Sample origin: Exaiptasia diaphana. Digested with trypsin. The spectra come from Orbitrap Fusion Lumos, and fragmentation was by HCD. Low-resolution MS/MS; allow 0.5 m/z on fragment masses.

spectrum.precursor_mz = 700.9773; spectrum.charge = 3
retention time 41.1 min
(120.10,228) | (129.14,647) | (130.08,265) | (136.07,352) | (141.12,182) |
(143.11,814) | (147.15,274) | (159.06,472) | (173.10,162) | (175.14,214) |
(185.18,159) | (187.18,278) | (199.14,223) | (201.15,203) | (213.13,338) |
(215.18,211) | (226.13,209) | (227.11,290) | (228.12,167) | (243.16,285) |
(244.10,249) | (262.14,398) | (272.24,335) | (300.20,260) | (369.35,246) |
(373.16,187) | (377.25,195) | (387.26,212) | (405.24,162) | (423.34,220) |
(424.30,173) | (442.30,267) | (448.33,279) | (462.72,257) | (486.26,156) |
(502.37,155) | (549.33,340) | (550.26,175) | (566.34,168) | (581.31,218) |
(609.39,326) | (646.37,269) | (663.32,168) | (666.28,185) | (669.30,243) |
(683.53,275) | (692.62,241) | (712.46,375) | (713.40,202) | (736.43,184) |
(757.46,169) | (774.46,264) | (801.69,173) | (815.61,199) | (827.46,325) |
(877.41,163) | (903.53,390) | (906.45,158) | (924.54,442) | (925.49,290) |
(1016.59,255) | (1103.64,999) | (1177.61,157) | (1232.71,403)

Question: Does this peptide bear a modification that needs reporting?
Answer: No reportable modification.

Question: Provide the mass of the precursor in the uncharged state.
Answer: Subtract 1.00728 from the m/z and multiply the result by 3: 2099.910 Da.

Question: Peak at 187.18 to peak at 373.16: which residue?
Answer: Gap of 185.98 observed, consistent with residue mass 186.08 for tryptophan (W).

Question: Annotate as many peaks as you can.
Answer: y1 (147.15), y2 (262.14), y3 (377.25), y4 (448.33), y5 (549.33), y6 (712.46), y7 (827.46), y8 (924.54), y14²⁺ (815.61), b2 (187.18), b3 (373.16), b5 (609.39), b10 (1177.61), y1-H2O (129.14), y8-H2O (906.45), imm Y (136.07), imm W (159.06), y6 isotope (713.40), y8 isotope (925.49)

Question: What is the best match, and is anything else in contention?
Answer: GEWVHPEIDNPDYTADDK (0.99)

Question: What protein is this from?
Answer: Calreticulin (A0A913X949), residues 286 to 303.

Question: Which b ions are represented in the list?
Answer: b2, b3, b5 and b10.